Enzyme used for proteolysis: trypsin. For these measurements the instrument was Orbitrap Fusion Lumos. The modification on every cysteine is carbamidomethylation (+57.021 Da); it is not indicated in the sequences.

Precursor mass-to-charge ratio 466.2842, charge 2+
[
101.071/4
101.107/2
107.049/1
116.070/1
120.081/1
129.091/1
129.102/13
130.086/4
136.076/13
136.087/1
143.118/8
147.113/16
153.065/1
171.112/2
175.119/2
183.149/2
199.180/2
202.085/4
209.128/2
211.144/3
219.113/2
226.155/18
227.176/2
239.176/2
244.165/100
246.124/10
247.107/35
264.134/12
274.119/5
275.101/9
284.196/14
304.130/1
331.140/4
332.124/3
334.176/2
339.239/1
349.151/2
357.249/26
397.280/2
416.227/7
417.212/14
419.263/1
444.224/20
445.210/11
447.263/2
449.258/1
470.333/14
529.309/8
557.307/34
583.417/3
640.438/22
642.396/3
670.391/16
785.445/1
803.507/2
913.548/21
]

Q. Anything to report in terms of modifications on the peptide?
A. No modifications to list.

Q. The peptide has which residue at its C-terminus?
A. Lysine, i.e. K.

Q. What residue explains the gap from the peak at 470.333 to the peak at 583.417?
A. Between the peaks lies a gap of 113.084, matching leucine or isoleucine (L/I), for which the residue mass is 113.084.

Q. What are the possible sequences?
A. QYGLILPK
Confidence in the match: 99%

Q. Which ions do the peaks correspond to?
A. 147.11 is y1 | 244.17 is y2 | 357.25 is y3 | 470.33 is y4 | 583.42 is y5 | 640.44 is y6 | 803.51 is y7 | 349.15 is b3 | 129.10 is y1-H2O | 130.09 is y1-NH3 | 226.16 is y2-H2O | 339.24 is y3-H2O | 274.12 is b2-H2O | 275.10 is b2-NH3 | 331.14 is b3-H2O | 332.12 is b3-NH3 | 444.22 is b4-H2O | 445.21 is b4-NH3 | 557.31 is b5-H2O | 670.39 is b6-H2O | 101.07 is a1 | 264.13 is a2 | 143.12 is internal-GL-CO | 171.11 is internal-GL | 183.15 is internal-LP-CO | 199.18 is internal-LI-CO | 211.14 is internal-LP | 227.18 is internal-LI | 284.20 is internal-GLI | 334.18 is internal-YGL | 397.28 is internal-GLIL | 101.11 is immonium K | 136.08 is immonium Y

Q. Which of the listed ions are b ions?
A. b3.